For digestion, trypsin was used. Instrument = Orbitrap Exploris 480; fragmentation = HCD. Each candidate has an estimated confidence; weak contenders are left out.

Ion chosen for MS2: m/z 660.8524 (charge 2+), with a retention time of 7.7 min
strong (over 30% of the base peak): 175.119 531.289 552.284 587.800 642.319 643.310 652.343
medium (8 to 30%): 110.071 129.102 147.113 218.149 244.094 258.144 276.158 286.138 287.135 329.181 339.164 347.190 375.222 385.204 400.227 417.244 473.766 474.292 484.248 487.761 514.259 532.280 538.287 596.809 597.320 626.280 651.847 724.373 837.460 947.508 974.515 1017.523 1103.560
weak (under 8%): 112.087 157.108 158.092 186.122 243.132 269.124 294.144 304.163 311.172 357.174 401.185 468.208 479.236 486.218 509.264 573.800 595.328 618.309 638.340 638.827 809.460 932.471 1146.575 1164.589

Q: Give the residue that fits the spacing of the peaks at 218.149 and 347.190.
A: Gap: 129.041 | Match: glutamate (E) | Residue mass: 129.043

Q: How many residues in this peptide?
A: 11 residues in total.

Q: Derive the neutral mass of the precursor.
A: By the relation M = (m/z − 1.00728) × 2, M is 1319.690 Da.

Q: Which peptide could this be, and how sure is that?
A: RSITHELHEAK (confidence 99%)

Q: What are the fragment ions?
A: b9^2+ = 552.284 | b10^2+ = 587.800 | precursor-17^2+ = 652.343 | precursor-18^2+ = 651.847 | b8^2+ = 487.761 | b6 = 724.373 | b7 = 837.460 | y1-18 = 129.102 | b8 = 974.515 | y4 = 484.248 | y3 = 347.190 | y3-18 = 329.181 | y2 = 218.149 | imm. H = 110.071 | y1 = 147.113 | b9 = 1103.560 | b5 = 595.328 | a7 = 809.460 | imm. R-17 = 112.087 | y10-18 = 1146.575 | y10-18^2+ = 573.800 | y10 = 1164.589

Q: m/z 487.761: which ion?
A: Ion: b8^2+. m/z: 487.761. Corresponds to the first 8 residues (RSITHELH), charge 2+.

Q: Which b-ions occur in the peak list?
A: b5, b6, b7, b8, b9 and b10.

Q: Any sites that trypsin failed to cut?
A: Number missed: 1, directly after R1.

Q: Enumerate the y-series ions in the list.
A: y1, y2, y3, y4 and y10.